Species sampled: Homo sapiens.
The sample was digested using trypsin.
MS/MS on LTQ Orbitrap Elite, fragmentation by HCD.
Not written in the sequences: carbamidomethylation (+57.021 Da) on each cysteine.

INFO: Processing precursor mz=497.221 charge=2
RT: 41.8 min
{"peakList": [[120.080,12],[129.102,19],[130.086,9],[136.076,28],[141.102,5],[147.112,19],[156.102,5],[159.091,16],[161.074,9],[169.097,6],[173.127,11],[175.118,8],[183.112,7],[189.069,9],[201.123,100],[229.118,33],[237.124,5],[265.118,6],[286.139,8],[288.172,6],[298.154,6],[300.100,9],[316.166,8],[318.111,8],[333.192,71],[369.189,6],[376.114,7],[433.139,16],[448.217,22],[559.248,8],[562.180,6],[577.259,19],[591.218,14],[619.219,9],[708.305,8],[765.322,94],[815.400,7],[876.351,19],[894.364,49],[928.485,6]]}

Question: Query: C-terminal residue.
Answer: K (lysine).

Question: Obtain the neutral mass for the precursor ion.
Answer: 992.427 Da, i.e. (m/z − 1.00728) × 2.

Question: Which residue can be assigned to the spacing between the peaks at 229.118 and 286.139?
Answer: A gap of 57.021 fits glycine (G), residue mass 57.021.

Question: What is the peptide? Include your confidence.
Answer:
- VEGMEDWK | very high, 99%

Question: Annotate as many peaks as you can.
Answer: y1-H2O 129.102, y1-NH3 130.086, y1 147.112, Imm-W 159.091, internal-GM-CO 161.074, internal-GM 189.069, a2 201.123, b2 229.118, b3 286.139, internal-EGM-H2O 300.100, y2-NH3 316.166, internal-EGM 318.111, y2 333.192, internal-MED 376.114, internal-GMED 433.139, y3 448.217, y4-H2O 559.248, y4 577.259, y5 708.305, y6 765.322, y7-H2O 876.351, y7 894.364

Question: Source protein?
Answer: Zinc-alpha-2-glycoprotein (AZGP1, P25311), residues 77 to 84.